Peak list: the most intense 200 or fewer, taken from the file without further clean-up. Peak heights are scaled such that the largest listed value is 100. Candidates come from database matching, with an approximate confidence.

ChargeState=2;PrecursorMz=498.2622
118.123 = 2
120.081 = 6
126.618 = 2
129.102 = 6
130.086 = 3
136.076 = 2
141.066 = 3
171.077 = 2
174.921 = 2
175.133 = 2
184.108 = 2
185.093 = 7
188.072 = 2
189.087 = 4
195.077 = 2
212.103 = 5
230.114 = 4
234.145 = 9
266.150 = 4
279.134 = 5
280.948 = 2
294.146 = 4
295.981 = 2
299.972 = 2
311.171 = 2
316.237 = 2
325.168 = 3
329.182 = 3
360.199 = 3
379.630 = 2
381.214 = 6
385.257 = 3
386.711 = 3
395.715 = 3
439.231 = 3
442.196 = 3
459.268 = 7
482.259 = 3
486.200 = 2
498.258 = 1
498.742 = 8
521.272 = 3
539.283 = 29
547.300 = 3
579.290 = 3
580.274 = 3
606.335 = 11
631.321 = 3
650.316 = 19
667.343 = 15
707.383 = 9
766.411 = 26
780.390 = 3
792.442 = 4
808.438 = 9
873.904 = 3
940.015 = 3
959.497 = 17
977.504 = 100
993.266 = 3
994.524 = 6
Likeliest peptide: QTVQGTFSK
ID confidence: high
Other possibilities: none in contention
Mods: none; Theoretical neutral mass: 994.5084 Da; Bond coverage: 6 of 8; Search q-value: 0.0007; Protein: Uncharacterized protein C6orf132 (C6orf132, Q5T0Z8); Protein positions: 5-13; Neutral mass: 994.510 Da
Peaks accounted for:
- imm F, 120.081
- y_1-H2O, 129.102
- y_1-NH3, 130.086
- b_2-H2O, 212.103
- b_2, 230.114
- y_2, 234.145
- b_3-H2O, 311.171
- y_6-H2O 2+, 325.168
- b_3, 329.182
- y_3, 381.214
- b_4-H2O, 439.231
- y_4, 482.259
- p 2+, 498.258
- y_5-H2O, 521.272
- y_5, 539.283
- y_6-NH3, 650.316
- y_6, 667.343
- y_7, 766.411
Probable second peptide in the scan: TSTTFVQGR [z=2] - b_2 189.087, y_3 360.199, y_4 459.268, y_5 606.335, y_6 707.383

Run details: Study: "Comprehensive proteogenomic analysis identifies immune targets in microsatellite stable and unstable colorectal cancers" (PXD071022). The sample was prepared from Homo sapiens. Recorded for this sample: material: primary tumor tissue (colon); clinical group: colorectal adenocarcinoma; extract: HLA class I peptides (W6/32 immunoprecipitation). These are peptides measured without any protease digest. Tandem mass spectra were obtained on Orbitrap Ascend.